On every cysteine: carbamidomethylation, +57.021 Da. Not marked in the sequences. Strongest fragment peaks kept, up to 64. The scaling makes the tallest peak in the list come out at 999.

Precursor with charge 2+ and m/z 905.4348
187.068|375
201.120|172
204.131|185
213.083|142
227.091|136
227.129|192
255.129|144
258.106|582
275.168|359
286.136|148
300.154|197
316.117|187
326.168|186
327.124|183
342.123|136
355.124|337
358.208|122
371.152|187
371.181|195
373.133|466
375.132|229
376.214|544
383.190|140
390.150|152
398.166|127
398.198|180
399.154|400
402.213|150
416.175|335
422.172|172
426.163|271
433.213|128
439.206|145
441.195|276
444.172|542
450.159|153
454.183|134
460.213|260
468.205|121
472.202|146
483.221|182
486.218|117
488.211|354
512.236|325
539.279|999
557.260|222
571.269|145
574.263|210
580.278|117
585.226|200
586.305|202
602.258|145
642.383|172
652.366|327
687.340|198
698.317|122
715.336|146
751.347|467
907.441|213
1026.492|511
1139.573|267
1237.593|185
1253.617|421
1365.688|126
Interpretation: GEADALNLD[-18.0106]GGYIYTAGK
ID confidence: good
Mods: dehydration on D9
Chemical formula: C80H120N20O28
Precursor error: -1.7 ppm
Bonds covered: 12 of 17
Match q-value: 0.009
Stretches of unproven order: G1-E2, D9-Y12, G17-K18
Annotated peaks:
ion	m/z
y5	539.28
b3	258.11
y4	376.21
b5	444.17
y10	1026.49
b4	373.13
y12	1253.62
b2	187.07
y3	275.17
b4-H2O	355.12
a5	416.18
y6	652.37
b5-H2O	426.16
y11	1139.57
b6	557.26
internal DAL	300.15
y2	204.13
y4-H2O	358.21

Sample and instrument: The protease used was trypsin. Instrument used: impact II.